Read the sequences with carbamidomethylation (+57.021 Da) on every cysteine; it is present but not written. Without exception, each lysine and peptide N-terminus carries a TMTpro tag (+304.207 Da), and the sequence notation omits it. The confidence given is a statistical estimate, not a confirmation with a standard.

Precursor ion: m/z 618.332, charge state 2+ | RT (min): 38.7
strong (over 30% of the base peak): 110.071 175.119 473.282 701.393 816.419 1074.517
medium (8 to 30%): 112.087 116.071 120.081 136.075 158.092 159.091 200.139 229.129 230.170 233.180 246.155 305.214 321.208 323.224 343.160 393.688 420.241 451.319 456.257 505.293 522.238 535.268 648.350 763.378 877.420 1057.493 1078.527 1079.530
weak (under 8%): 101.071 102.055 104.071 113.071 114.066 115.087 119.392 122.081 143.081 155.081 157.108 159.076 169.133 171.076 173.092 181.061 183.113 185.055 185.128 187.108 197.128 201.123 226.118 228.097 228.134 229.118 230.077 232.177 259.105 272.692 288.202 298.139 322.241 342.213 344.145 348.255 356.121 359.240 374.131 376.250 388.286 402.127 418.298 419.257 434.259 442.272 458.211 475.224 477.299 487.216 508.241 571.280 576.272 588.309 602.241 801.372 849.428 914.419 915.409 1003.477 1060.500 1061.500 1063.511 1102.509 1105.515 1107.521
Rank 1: DDIDNIAR, probability 0.99
Chemical formula: C45[13C]7H87N13[15N]2O19; Theoretical neutral mass: 1234.6478 Da; Explained intensity: 50%; Backbone bonds with an ion: 7 of 7; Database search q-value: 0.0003; Protein match: SWI/SNF-related matrix-associated actin-dependent regulator of chromatin subfamily A member 1 (SMARCA1, P28370); Location: 866-873; Organism: Homo sapiens; Observed mass: 1234.649 Da; Order taken from the database: none
Peak assignments: y1 at 175.12, y2 at 246.16, y3 at 359.24, y4 at 473.28, y5 at 588.31, y6 at 701.39, y7 at 816.42, b1 at 420.24, b2 at 535.27, b3 at 648.35, b4 at 763.38, b5 at 877.42, y1-H2O at 157.11, y1-NH3 at 158.09, y2-NH3 at 229.13, y3-NH3 at 342.21, y4-NH3 at 456.26, y5-NH3 at 571.28, a5 at 849.43, IA internal at 185.13, NI-CO internal at 200.14, DI-CO internal at 201.12, NI internal at 228.13, DI internal at 229.12, DN internal at 230.08, IDN internal at 343.16, DID internal at 344.15, imm. R-NH3 at 112.09, whole tag at 305.21

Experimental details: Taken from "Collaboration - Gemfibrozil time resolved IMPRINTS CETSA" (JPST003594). Species of origin: Homo sapiens. PC3 cells treated with gemfibrozil or DMSO, heat-challenged at several temperatures, soluble proteins digested, TMT16 labelled and pooled per temperature, fractionated offline, analysed on a Q Exactive. Experimental condition: strain: PC3; fraction: 18. For digestion, trypsin was used. The instrument was Q Exactive, and the fragmentation method was HCD.